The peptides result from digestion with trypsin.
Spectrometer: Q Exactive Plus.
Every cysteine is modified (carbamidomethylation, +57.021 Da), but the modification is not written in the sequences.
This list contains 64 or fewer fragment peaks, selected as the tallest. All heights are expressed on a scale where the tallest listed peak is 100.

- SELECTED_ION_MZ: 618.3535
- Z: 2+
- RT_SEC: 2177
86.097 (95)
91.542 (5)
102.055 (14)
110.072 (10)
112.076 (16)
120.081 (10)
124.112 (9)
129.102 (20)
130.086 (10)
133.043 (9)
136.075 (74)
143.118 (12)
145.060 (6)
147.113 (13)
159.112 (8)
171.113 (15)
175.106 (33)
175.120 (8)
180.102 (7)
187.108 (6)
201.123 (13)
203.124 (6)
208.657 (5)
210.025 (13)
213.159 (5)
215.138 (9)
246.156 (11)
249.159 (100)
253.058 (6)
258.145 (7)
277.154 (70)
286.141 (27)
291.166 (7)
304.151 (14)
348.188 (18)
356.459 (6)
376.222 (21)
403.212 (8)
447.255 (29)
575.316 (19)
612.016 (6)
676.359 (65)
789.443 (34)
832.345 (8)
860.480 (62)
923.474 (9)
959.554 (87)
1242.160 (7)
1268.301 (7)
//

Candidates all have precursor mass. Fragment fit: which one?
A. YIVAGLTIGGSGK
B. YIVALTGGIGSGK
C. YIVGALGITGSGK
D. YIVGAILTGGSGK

YIVALTGGIGSGK, listed as B. Per candidate, the matched b and y ions number 9 for A, 11 for B, 7 for C and 7 for D.

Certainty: near certain
Ion assignments:
- 86.097: immonium L/I
- 129.102: y1-H2O
- 130.086: y1-NH3
- 136.075: immonium Y
- 143.118: int(VA-CO)
- 145.060: int(GS)
- 147.113: y1
- 171.113: int(VA)
- 187.108: y2-NH3
- 213.159: int(IV)
- 215.138: int(LT)
- 249.159: a2
- 258.145: int(IGS)
- 277.154: b2
- 291.166: y3
- 348.188: y4
- 376.222: b3
- 447.255: b4
- 575.316: y7
- 676.359: y8
- 789.443: y9
- 860.480: y10
- 959.554: y11